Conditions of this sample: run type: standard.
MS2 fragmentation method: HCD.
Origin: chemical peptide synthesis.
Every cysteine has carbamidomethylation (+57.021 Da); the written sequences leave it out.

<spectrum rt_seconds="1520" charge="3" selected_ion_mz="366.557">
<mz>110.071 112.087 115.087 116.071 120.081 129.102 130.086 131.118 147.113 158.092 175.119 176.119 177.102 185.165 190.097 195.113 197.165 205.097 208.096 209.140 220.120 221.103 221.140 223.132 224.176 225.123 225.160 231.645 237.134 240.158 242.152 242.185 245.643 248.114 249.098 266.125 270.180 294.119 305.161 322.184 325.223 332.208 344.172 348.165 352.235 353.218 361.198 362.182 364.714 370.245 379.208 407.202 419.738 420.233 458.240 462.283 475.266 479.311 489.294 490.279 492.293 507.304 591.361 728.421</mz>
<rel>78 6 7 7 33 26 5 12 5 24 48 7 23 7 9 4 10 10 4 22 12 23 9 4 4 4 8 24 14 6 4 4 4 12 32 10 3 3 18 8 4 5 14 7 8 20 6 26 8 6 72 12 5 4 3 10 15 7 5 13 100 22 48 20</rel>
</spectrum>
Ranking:
1. KLQHVLGFR 99%
PTMs: none; Elemental formula: C51H84N16O11; Share of listed intensity explained: 71%
Fragment assignments: y1 at 175.119, y2 at 322.184, y3 at 379.208, y4 at 492.293, y5 at 591.361, y6 at 728.421, y6 2+ at 364.714, b2 at 242.185, b3 at 370.245, b4 at 507.304, y1-NH3 at 158.092, y2-NH3 at 305.161, y3-H2O at 361.198, y3-NH3 at 362.182, y4-NH3 at 475.266, y7-NH3 2+ at 420.233, b2-H2O at 224.176, b2-NH3 at 225.160, b3-H2O at 352.235, b3-NH3 at 353.218, b4-H2O at 489.294, b4-NH3 at 490.279, b4-NH3 2+ at 245.643, a4 at 479.311, int(GF-CO) at 177.102, int(GF) at 205.097, int(HV-CO) at 209.140, int(HV) at 237.134, int(LQ) at 242.152, int(QH) at 266.125, int(VLG) at 270.180, imm H at 110.071, imm R-NH3 at 112.087, imm F at 120.081